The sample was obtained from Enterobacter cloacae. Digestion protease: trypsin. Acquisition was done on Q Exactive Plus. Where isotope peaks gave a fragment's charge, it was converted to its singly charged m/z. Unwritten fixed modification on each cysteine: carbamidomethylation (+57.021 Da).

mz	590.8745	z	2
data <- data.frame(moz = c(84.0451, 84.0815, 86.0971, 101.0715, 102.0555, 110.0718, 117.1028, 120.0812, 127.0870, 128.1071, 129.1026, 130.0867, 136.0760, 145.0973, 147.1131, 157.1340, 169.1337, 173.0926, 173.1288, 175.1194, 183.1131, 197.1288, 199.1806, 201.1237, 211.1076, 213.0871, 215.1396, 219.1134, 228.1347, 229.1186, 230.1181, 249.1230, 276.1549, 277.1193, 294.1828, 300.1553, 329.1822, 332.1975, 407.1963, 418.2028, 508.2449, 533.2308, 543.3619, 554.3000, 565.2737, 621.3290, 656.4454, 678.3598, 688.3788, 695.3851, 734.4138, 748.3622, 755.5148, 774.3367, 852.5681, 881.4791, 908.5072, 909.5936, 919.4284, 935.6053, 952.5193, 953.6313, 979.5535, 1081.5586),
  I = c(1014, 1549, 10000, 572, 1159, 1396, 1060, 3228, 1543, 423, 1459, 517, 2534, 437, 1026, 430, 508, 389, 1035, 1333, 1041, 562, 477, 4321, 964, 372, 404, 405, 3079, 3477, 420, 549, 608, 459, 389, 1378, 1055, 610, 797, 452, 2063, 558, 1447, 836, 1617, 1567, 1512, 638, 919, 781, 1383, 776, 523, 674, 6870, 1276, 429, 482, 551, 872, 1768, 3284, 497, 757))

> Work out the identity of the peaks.
y1 +R (175.1194), y5 (543.3619), y6 +L (656.4454), y7 +V (755.5148), y8 +P (852.5681), b2 +VQ (228.1347), b3 +T (329.1822), y9-H2O (935.6053), b2-NH3 (211.1076), immonium Q-NH3 (84.0451), immonium L/I (86.0971), immonium Q (101.0715)

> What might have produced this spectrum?
VQTPVLGLVVR
Match confidence: 99%

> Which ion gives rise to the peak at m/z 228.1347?
Assignment for m/z 228.1347: b2, i.e. the first 2 residues (VQ), charge 1+.

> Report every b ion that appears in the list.
b2 and b3.

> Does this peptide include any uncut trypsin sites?
No missed cleavages.

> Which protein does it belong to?
DNA topoisomerase 3 (topB, A0ABD0BMZ0), residues 198 to 208.